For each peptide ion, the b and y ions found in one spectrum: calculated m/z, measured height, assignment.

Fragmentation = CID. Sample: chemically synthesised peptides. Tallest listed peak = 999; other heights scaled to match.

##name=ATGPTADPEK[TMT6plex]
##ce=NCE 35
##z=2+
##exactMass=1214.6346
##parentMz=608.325
{230.11, 20} (b3)
{327.17, 20} (b4)
{376.28, 130} (y1)
{428.21, 40} (b5)
{445.25, 10} (y6++)
{493.77, 350} (y7++)
{499.25, 220} (b6)
{505.32, 30} (y2)
{522.28, 679} (y8++)
{572.81, 90} (y9++)
{602.37, 999} (y3)
{614.28, 20} (b7)
{717.40, 719} (y4)
{788.44, 120} (y5)
{840.37, 50} (b9)
{889.48, 20} (y6)
{1043.56, 20} (y8)

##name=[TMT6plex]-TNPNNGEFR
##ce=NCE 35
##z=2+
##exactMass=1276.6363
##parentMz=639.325
{322.19, 659} (y2)
{331.22, 120} (b1)
{368.67, 10} (y6++)
{417.20, 80} (y7++)
{445.26, 330} (b2)
{451.23, 10} (y3)
{474.22, 10} (y8++)
{508.25, 60} (y4)
{542.31, 40} (b3)
{622.29, 270} (y5)
{656.36, 100} (b4)
{736.34, 40} (y6)
{770.40, 110} (b5)
{827.42, 90} (b6)
{833.39, 410} (y7)
{947.43, 250} (y8)
{956.46, 999} (b7)
{1103.53, 160} (b8)

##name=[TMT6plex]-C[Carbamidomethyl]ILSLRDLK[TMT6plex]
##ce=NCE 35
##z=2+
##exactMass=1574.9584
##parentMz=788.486
{376.28, 300} (y1)
{390.20, 170} (b1)
{480.81, 20} (y6++)
{486.80, 20} (b6++)
{489.36, 999} (y2)
{503.28, 130} (b2)
{537.35, 20} (y7++)
{544.31, 180} (b7++)
{593.89, 60} (y8++)
{600.85, 40} (b8++)
{604.39, 180} (y3)
{616.37, 170} (b3)
{703.40, 100} (b4)
{760.49, 300} (y4)
{816.49, 50} (b5)
{873.57, 70} (y5)
{960.60, 140} (y6)
{972.59, 140} (b6)
{1073.69, 170} (y7)
{1087.61, 939} (b7)
{1186.77, 140} (y8)
{1200.70, 150} (b8)

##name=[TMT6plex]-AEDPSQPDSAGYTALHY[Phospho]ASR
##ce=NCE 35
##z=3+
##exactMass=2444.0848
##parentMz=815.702
{262.15, 10} (y2)
{301.21, 40} (b1)
{333.19, 50} (y3)
{357.14, 70} (y5++)
{413.68, 50} (y6++)
{430.25, 100} (b2)
{449.20, 40} (y7++)
{499.73, 60} (y8++)
{545.28, 979} (b3)
{576.22, 210} (y4)
{581.26, 40} (y9++)
{609.77, 150} (y10++)
{642.33, 100} (b4)
{645.29, 110} (y11++)
{688.80, 360} (y12++)
{713.28, 440} (y5)
{729.36, 180} (b5)
{746.32, 90} (y13++)
{794.84, 679} (y14++)
{826.36, 240} (y6)
{857.42, 999} (b6)
{858.87, 360} (y15++)
{897.40, 250} (y7)
{902.39, 130} (y16++)
{935.44, 110} (b16++)
{950.91, 859} (y17++)
{954.47, 40} (b7)
{998.45, 360} (y8)
{1008.43, 50} (y18++)
{1056.96, 70} (b17++)
{1069.50, 220} (b8)
{1072.95, 20} (y19++)
{1092.48, 60} (b18++)
{1135.99, 100} (b19++)
{1156.53, 40} (b9)
{1161.51, 80} (y9)
{1218.53, 230} (y10)
{1227.57, 80} (b10)
{1284.59, 80} (b11)
{1289.57, 70} (y11)
{1376.60, 50} (y12)
{1447.65, 20} (b12)
{1491.63, 20} (y13)
{1548.70, 10} (b13)
{1588.68, 80} (y14)
{1619.74, 10} (b14)
{1732.82, 30} (b15)

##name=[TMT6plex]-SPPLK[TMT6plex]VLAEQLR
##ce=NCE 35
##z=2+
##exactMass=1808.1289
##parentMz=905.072
{317.20, 50} (b1)
{416.26, 40} (y3)
{540.86, 10} (b6++)
{545.30, 20} (y4)
{597.40, 20} (b7++)
{616.34, 30} (y5)
{624.39, 10} (b4)
{632.92, 20} (b8++)
{649.92, 30} (y9++)
{697.44, 40} (b9++)
{698.45, 50} (y10++)
{729.43, 50} (y6)
{746.97, 999} (y11++)
{761.47, 90} (b10++)
{818.02, 70} (b11++)
{828.49, 60} (y7)
{981.65, 30} (b5)
{1080.72, 20} (b6)
{1185.75, 30} (y8)
{1193.80, 20} (b7)
{1264.84, 20} (b8)
{1393.88, 50} (b9)
{1395.89, 30} (y10)
{1492.94, 190} (y11)
{1521.94, 10} (b10)
{1635.02, 40} (b11)

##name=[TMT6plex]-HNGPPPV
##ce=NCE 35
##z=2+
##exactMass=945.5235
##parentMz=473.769
{215.14, 160} (y2)
{312.19, 579} (y3)
{318.18, 999} (b4++)
{367.23, 569} (b1)
{409.24, 539} (y4)
{415.23, 90} (b6++)
{466.27, 170} (y5)
{481.27, 90} (b2)
{538.29, 669} (b3)
{580.31, 50} (y6)
{635.35, 430} (b4)
{732.40, 70} (b5)

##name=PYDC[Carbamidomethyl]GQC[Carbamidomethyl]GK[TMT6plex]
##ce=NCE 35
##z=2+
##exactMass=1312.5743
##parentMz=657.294
{261.12, 70} (b2)
{376.15, 410} (b3)
{389.71, 10} (y5++)
{433.30, 529} (y2)
{527.24, 150} (y7++)
{536.18, 160} (b4)
{593.20, 999} (b5)
{608.77, 270} (y8++)
{721.39, 410} (y4)
{778.41, 509} (y5)
{881.29, 90} (b7)
{938.31, 410} (b8)
{1053.47, 519} (y7)
{1216.53, 20} (y8)

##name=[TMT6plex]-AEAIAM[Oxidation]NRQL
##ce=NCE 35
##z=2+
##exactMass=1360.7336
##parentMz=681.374
{260.16, 30} (y2)
{301.21, 190} (b1)
{416.26, 70} (y3)
{430.25, 609} (b2)
{431.23, 20} (y7++)
{501.29, 509} (b3)
{530.30, 160} (y4)
{531.27, 10} (y9++)
{551.80, 619} (b8++)
{614.37, 999} (b4)
{615.83, 470} (b9++)
{685.41, 390} (b5)
{748.38, 270} (y6)
{832.44, 210} (b6)
{861.46, 180} (y7)
{932.50, 500} (y8)
{946.49, 70} (b7)
{1061.54, 220} (y9)
{1102.59, 20} (b8)

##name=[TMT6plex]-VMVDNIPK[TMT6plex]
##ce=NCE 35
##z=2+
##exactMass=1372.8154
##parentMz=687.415
{329.24, 150} (b1)
{376.28, 70} (y1)
{460.28, 180} (b2)
{473.33, 999} (y2)
{523.30, 40} (y7++)
{559.35, 150} (b3)
{586.41, 80} (y3)
{674.37, 500} (b4)
{700.46, 310} (y4)
{788.42, 300} (b5)
{815.48, 160} (y5)
{901.50, 440} (b6)
{914.55, 100} (y6)
{1045.59, 200} (y7)

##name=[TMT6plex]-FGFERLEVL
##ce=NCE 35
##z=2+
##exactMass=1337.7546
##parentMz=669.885
{231.17, 30} (y2)
{377.24, 70} (b1)
{434.26, 240} (b2)
{481.77, 100} (y8++)
{490.28, 60} (b6++)
{554.80, 999} (b7++)
{581.33, 120} (b3)
{604.34, 470} (b8++)
{629.40, 160} (y5)
{710.37, 170} (b4)
{758.44, 20} (y6)
{866.47, 10} (b5)
{905.51, 40} (y7)
{962.53, 260} (y8)
{1108.60, 30} (b7)